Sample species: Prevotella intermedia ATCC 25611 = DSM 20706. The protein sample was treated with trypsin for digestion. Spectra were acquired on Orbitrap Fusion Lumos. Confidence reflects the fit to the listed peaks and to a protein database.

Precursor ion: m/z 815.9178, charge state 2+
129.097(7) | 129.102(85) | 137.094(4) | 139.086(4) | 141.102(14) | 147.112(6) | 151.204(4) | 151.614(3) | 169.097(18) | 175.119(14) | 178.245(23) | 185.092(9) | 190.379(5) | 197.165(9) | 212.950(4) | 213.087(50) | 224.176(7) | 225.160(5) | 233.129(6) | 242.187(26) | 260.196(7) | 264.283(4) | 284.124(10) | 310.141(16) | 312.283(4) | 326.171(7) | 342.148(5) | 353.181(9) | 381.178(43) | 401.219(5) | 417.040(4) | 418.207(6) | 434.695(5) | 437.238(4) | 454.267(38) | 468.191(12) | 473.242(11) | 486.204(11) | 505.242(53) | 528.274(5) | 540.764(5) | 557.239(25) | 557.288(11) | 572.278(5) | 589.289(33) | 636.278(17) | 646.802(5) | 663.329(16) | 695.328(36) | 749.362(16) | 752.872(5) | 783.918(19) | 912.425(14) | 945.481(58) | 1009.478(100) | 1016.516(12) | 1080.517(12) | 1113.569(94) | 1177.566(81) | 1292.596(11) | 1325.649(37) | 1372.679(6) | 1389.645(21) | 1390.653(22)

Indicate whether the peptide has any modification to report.
Yes, specifically oxidation on M11.

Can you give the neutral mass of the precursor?
That works out to 1629.821 Da: (m/z − 1.00728) × 2.

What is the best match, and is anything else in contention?
1) KLPDPAPYIAM(ox)GADR (99%)

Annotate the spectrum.
141.10 is int(PA-CO), 169.10 is int(PA), 175.12 is y1, 185.09 is int(PD-CO), 213.09 is int(PD), 224.18 is b2-H2O, 225.16 is b2-NH3, 242.19 is b2, 284.12 is int(DPA), 310.14 is int(PDP), 326.17 is int(LPD), 381.18 is int(PDPA), 418.21 is y4, 437.24 is b4-NH3, 454.27 is b4, 473.24 is y9-CH4SO++, 505.24 is y9++, 540.76 is y10++, 557.29 is y11-CH4SO++, 572.28 is y6-CH4SO, 589.29 is y11++, 636.28 is y6, 646.80 is y12++, 663.33 is y13-CH4SO++, 695.33 is y13++, 749.36 is y7, 783.92 is p-CH4SO++, 912.43 is y8, 945.48 is y9-CH4SO, 1009.48 is y9, 1016.52 is y10-CH4SO, 1080.52 is y10, 1113.57 is y11-CH4SO, 1177.57 is y11, 1292.60 is y12, 1325.65 is y13-CH4SO, 1389.65 is y13, 1390.65 is y13 M+1

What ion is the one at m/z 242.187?
m/z 242.187 is identified as b2, representing the first 2 residues (KL), charge 1+.

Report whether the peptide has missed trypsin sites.
Missed after K1; count 1.